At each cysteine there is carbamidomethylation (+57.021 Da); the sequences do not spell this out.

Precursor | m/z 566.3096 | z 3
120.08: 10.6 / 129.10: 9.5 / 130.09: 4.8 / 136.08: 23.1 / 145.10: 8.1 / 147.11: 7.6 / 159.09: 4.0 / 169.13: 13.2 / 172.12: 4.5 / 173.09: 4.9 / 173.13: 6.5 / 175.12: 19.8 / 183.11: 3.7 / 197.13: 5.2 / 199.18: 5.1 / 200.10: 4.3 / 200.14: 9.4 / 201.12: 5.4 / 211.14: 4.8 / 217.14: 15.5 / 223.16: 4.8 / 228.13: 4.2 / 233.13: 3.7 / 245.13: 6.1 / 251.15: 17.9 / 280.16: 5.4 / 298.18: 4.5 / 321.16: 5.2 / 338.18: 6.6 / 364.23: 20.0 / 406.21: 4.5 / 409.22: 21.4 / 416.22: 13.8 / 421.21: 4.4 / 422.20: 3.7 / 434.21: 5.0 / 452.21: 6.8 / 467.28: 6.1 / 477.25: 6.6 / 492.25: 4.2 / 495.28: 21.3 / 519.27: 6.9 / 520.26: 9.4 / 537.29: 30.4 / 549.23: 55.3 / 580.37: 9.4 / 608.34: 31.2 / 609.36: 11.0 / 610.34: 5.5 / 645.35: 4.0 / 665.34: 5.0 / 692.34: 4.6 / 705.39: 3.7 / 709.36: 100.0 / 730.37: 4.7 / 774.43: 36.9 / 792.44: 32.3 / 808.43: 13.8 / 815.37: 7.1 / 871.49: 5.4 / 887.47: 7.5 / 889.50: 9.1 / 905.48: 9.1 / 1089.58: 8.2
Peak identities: 175.12 -> y1 +R | 338.18 -> y2 +Y | 409.22 -> y3 +A | 537.29 -> y4 +Q | 709.36 -> y6 +TA | 808.43 -> y7 +V | 905.48 -> y8 +P | 1089.58 -> y10 +PS | 245.13 -> b2 +MI | 495.28 -> b4 +LH | 792.44 -> b7 +LPS | 889.50 -> b8 +P | 321.16 -> y2-NH3 | 519.27 -> y4-H2O | 520.26 -> y4-NH3 | 692.34 -> y6-NH3 | 887.47 -> y8-H2O | 774.43 -> b7-H2O | 871.49 -> b8-H2O | 217.14 -> a2 | 467.28 -> a4 | 145.10 -> TA-CO internal | 169.13 -> PV-CO internal | 173.09 -> TA internal | 173.13 -> VT-CO internal | 183.11 -> VT-H2O internal | 197.13 -> PV internal | 200.10 -> AQ internal | 201.12 -> VT internal | 211.14 -> LP internal | 223.16 -> LH-CO internal | 251.15 -> LH internal | 280.16 -> LPS-H2O internal | 298.18 -> LPS internal | 364.23 -> ILH internal | 434.21 -> AQAY internal | 136.08 -> Imm-Y
Leading candidate: MILHLPSPVTAQAYR
Est. probability: 0.99
Modified residues: none; Molecular formula: C77H125N21O20S; Theoretical neutral mass: 1695.9130 Da; Mass error: -3.6 ppm; Bonds covered: 10 of 14; Protein match: Elongation factor 2 (SMACR_00852, A0A8S9A7J5); Specificity: one end was not made by the enzyme; Order not fixed by the main ion series: M1-I2, L3-H4, P6-S7, T10-A11

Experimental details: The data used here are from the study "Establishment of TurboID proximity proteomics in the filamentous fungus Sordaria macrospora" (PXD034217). The sample material stems from Sordaria macrospora. Digested with trypsin. Recorded on Q Exactive HF. Fragments with a clear isotope pattern were recalculated as singly charged ions.